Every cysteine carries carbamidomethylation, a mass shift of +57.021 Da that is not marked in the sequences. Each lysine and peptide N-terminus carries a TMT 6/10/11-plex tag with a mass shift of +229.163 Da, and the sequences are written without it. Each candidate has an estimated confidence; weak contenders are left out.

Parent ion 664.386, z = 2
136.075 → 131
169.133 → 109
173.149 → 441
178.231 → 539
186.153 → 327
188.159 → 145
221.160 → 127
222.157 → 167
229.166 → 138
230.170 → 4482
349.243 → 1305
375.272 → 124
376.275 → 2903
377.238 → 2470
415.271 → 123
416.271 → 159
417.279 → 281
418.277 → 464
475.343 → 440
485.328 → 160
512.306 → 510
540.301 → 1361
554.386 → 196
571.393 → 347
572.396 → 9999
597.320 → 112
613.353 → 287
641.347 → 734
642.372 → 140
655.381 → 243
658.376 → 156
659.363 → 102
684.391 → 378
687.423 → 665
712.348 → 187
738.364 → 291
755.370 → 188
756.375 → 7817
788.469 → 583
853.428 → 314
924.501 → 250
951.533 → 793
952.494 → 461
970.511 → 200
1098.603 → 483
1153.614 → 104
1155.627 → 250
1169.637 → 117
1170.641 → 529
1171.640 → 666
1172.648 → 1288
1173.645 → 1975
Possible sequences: {"FYTDPVK": "99%"}
PTMs: only the fixed ones
Intensity explained: 77%
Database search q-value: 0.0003
Observed mass: 1326.757 Da
Residues the ladder does not order: none
Matched peaks: 136.08 Y immonium | 230.17 tag ion | 349.24 a1 | 376.28 y1 | 377.24 b1 | 475.34 y2 | 512.31 a2 | 540.30 b2 | 554.39 y3-H2O | 572.40 y3 | 613.35 a3 | 641.35 b3 | 655.38 prec-H2O++ | 687.42 y4 | 738.36 b4-H2O | 756.38 b4 | 788.47 y5 | 853.43 b5 | 924.50 a6 | 951.53 y6 | 952.49 b6

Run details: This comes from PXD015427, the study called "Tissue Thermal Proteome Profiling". Organism of origin: Rattus norvegicus. Heated tissue or blood lysates processed with modified SP3, trypsin digestion, TMT10 labelling; shotgun LC-MS/MS on Q Exactive and Orbitrap Fusion Lumos. The protein sample was treated with trypsin for digestion. Fragmentation | HCD.